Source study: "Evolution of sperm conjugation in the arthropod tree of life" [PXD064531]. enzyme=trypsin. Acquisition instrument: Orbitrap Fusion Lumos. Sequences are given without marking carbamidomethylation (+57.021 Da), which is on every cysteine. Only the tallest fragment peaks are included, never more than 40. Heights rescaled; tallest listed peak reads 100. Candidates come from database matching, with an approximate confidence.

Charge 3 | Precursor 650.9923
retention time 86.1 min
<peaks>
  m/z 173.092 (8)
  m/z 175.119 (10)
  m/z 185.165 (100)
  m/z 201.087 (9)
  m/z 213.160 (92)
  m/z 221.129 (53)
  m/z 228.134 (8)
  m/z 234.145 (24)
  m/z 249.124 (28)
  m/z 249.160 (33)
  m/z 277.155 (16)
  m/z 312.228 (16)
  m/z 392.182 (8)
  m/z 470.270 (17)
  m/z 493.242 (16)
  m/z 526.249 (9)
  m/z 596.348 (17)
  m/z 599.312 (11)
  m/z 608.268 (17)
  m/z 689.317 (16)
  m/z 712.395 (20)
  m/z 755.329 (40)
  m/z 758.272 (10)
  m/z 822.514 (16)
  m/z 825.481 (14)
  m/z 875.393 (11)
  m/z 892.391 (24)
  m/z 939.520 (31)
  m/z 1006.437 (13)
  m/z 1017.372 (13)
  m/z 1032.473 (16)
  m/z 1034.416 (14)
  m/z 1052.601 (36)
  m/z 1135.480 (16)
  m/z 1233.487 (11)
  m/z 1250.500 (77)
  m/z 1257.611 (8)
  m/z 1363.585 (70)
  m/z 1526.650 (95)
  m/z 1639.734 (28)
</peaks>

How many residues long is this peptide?
Residue count: 16.

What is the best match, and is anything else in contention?
1. VLVIYLDENHFDMQSK (prob. 99%)

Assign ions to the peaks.
y3-NH3++ 173.09
a2 185.17
b2 213.16
y2 234.15
IY-CO internal 249.16
IY internal 277.16
b3 312.23
YLD internal 392.18
y4 493.24
y5 608.27
y6 755.33
y7 892.39
y8 1006.44
y9 1135.48
y10-NH3 1233.49
y10 1250.50
y11 1363.59
y12 1526.65
y13 1639.73